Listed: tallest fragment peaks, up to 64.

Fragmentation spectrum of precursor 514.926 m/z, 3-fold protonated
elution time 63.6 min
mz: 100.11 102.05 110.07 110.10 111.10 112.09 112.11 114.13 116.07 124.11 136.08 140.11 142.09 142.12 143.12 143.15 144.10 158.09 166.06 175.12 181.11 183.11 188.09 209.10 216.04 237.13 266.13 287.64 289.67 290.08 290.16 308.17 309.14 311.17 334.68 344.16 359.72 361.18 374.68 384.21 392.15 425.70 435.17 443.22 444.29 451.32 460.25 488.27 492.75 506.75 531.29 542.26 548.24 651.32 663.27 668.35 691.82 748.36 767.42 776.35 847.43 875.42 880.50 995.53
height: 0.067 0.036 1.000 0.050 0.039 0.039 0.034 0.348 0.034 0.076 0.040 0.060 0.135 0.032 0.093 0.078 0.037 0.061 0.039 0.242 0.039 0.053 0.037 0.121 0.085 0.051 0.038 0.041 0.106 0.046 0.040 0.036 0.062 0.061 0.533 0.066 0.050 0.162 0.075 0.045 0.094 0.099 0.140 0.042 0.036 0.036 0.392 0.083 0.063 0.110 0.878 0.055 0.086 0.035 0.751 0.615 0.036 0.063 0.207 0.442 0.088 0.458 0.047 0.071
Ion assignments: y1 +R at 175.12, y3 +GE at 361.18, y4 +V at 460.25, y5 +A at 531.29, y6 +H at 668.35, y6++ at 334.68, y7 +V at 767.42, y7++ at 384.21, y8 +I at 880.50, y9 +D at 995.53, b1 +[+304.2071]-Y[+79.9663] at 548.24, b2 +D at 663.27, b3 +I at 776.35, b4 +V at 875.42, b5++ +H at 506.75, b6++ +A at 542.26, y1-NH3 at 158.09, y3-NH3 at 344.16, y4-NH3 at 443.22, y6-NH3 at 651.32, a3 at 748.36, a4 at 847.43, internal HA-CO at 181.11, internal HA at 209.10, internal VH at 237.13, internal VHA at 308.17, imm(E) at 102.05, imm(H) at 110.07, imm(R-NH3) at 112.09, imm(Y) at 136.08, imm(Y(ph)) at 216.04
Hits: {"[+304.2071]-Y[+79.9663]DIVHAVGER": "very high"}
Chemical formula: C59[13C]7H105N16[15N]2O22P
Theoretical neutral mass: 1541.7564 Da
Matched intensity: 75%
Cleavages seen: 8 of 9
Source protein: Uncharacterized protein KIAA1671 (KIAA1671, Q9BY89)
Organism: Homo sapiens
Precursor neutral mass: 1541.756 Da

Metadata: Material from Homo sapiens was analysed. Recorded for this sample: strain: Panc 04.03; material: pancreatic cancer cells. Proteins were subjected to digestion with trypsin. Measured on Orbitrap Exploris 480 (HCD).